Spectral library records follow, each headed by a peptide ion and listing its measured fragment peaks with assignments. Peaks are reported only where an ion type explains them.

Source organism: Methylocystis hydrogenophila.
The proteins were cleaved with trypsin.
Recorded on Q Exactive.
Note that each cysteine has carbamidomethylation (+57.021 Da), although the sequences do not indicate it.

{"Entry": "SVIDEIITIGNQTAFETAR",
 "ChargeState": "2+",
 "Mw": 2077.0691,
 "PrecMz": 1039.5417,
 "m_z": [159.113, 175.119, 187.108, 229.118, 245.077, 246.156, 300.191, 347.204, 358.161, 397.205, 415.219, 471.246, 476.249, 516.266, 526.250, 544.261, 623.314, 629.354, 639.334, 657.346, 694.352, 752.419, 770.435, 795.401, 853.466, 871.483, 923.460, 966.555, 1037.500, 1077.500, 1094.523, 1190.586, 1207.607, 1291.630, 1308.656, 1404.716, 1421.740, 1534.826, 1778.902],
 "height": [3.8, 6.3, 6.3, 3.4, 4.8, 3.9, 3.4, 6.9, 16.2, 4.4, 5.9, 7.2, 6.0, 3.4, 17.7, 22.4, 6.9, 5.4, 15.5, 16.7, 6.4, 2.6, 3.2, 7.7, 12.2, 3.8, 5.3, 2.9, 15.5, 5.6, 100.0, 2.5, 27.2, 5.3, 55.8, 3.4, 38.8, 7.2, 3.5],
 "annotation": ["a2", "y1", "b2", "internal ID", "internal DE", "y2", "b3", "y3", "internal IDE", "b4-H2O", "b4", "internal IDEI", "y4", "a5", "b5-H2O", "b5", "y5", "a6", "b6-H2O", "b6", "y6", "b7-H2O", "b7", "y7", "b8-H2O", "b8", "y8", "b9-H2O", "y9", "y10-NH3", "y10", "y11-NH3", "y11", "y12-NH3", "y12", "y13-NH3", "y13", "y14", "y16"]}
Posterior probability: 0.99